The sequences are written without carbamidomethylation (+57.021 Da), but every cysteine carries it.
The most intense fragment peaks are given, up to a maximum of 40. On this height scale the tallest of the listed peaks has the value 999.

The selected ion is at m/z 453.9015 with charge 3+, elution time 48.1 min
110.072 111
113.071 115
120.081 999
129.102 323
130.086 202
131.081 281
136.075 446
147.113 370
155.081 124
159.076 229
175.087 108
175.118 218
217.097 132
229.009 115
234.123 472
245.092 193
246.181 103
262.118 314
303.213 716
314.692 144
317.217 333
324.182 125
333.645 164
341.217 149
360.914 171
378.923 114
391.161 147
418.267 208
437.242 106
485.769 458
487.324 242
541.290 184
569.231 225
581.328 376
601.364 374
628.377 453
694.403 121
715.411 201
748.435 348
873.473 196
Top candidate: SQHDTPLYTGLK, probability 99%
Formula: C60H94N16O20
Theoretical neutral mass: 1358.6830 Da
Mass error: -0.3 ppm
Intensity explained: 26%
Bonds covered: 6 of 11
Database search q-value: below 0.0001
Source protein: Arginine decarboxylase (BATR1942_05090, A0ABM5LW50)
Location: 2-13
Taxon: Bacillus atrophaeus
Annotation: 136.075 -> imm(Y), 581.328 -> y5, 147.113 -> y1, 317.217 -> y3, 129.102 -> y1-H2O, 569.231 -> b5, 418.267 -> y4, 130.086 -> y1-NH3, 333.645 -> b6++, 110.072 -> imm(H)
Likely also present: NFEPGTSPLDKR/3 at m/z 454.23, with 175.118 -> y1, 262.118 -> b2, 303.213 -> y2, 391.161 -> b3, 628.377 -> y5, 715.411 -> y6, 873.473 -> y8

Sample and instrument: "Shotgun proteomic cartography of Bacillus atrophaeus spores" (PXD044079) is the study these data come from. The specimen is from Bacillus atrophaeus ATCC 9372. Sample conditions: strain: ATCC 9372; material: spores; extract: SDS-PAGE single band, trypsin digest. The digest was prepared with trypsin. The instrument in this experiment was Q Exactive HF.